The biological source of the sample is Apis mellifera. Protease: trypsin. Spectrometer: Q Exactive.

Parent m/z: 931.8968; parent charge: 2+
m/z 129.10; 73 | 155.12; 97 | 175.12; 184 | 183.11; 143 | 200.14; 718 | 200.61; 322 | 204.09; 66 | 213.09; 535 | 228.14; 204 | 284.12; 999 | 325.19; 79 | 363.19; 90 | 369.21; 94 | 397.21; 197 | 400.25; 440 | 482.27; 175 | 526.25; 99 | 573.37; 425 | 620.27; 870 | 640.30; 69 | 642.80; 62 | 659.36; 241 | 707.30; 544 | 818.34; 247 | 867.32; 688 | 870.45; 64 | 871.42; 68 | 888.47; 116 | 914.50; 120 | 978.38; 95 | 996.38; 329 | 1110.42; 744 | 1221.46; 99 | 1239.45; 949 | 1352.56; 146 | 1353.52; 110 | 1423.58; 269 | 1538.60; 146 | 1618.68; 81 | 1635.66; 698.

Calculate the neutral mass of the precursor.
That works out to 1861.779 Da: (m/z − 1.00728) × 2.

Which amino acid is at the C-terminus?
It is lysine (K).

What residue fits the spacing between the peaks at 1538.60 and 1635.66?
Gap: 97.06 | Match: proline (P) | Residue mass: 97.05

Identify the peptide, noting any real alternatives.
NLPDALENEC[+57.0215]SPC[+57.0215]SEK
Confidence: 99%

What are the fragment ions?
363.19 -> y3, 620.27 -> y5, 707.30 -> y6, 867.32 -> y7, 996.38 -> y8, 1110.42 -> y9, 1239.45 -> y10, 1352.56 -> y11, 1423.58 -> y12, 1538.60 -> y13, 1635.66 -> y14, 818.34 -> y14²⁺, 228.14 -> b2, 325.19 -> b3, 129.10 -> y1-H2O, 978.38 -> y8-H2O, 1221.46 -> y10-H2O, 200.14 -> a2, 213.09 -> internal PD, 284.12 -> internal PDA, 397.21 -> internal LPDA, 526.25 -> internal PDALE, 640.30 -> internal PDALEN

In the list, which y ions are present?
y3, y5, y6, y7, y8, y9, y10, y11, y12, y13 and y14.

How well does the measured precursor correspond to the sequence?
The calculated m/z equals 931.8984; accordingly, the error equals -1.7 ppm.

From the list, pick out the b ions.
b2 and b3.